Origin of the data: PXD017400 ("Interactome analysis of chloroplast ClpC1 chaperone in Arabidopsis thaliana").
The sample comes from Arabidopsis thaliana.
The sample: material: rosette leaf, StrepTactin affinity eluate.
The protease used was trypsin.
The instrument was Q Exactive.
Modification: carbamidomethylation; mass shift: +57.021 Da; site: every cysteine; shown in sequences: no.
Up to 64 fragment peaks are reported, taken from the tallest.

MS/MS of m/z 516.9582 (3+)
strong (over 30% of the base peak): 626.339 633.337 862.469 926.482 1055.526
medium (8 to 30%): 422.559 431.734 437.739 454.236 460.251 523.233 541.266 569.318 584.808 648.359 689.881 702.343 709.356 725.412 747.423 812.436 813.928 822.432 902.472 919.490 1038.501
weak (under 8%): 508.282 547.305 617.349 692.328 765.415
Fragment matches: y5 at 569.318; y6 +G at 626.339; y7 +V at 725.412; y8 +S at 812.436; y9 +N at 926.482; y10 +E at 1055.526; y11^2+ +I at 584.808; y12^2+ +P at 633.337; y12^3+ at 422.559; y13^2+ +L at 689.881; y13^3+ at 460.251; y10-17 at 1038.501; PIENS internal at 541.266
Peptide call: AVLPIENSVGGSIHR
Confidence: very strong, 99%
Other possibilities: none
Molecular formula: C67H113N21O21; Error: +7.0 ppm; Measured neutral mass: 1547.853 Da